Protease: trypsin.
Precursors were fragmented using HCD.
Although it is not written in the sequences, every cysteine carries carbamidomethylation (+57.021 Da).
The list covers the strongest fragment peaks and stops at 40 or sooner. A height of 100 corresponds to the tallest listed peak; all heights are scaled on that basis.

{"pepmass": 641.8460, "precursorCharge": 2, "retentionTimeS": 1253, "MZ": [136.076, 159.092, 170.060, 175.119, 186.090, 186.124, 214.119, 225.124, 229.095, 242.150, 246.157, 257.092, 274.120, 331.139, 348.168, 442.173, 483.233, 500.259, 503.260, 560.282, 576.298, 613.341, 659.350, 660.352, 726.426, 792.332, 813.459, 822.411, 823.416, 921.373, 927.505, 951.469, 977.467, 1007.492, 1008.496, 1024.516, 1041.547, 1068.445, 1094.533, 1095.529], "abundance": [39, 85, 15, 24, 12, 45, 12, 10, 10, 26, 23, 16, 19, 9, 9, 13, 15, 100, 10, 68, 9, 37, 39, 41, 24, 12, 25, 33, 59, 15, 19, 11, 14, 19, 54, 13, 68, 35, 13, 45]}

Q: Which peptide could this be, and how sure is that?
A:
#1 IQNNSIIPNNR, confident

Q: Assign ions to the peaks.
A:
175.119 y1
225.124 b2-NH3
242.150 b2
483.233 y4-NH3
500.259 y4
576.298 y10-H2O^2
613.341 y5
726.426 y6
813.459 y7
927.505 y8
1024.516 y9-NH3
1041.547 y9

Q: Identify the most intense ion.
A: The annotation at m/z 500.259 is y4, which stands for the last 4 residues (PNNR), charge 1+.

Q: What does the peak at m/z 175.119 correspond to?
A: Ion: y1. m/z: 175.119. Corresponds to the last residue (R), charge 1+.

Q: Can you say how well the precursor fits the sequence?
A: The calculated m/z equals 641.8468; accordingly, the error equals -1.2 ppm.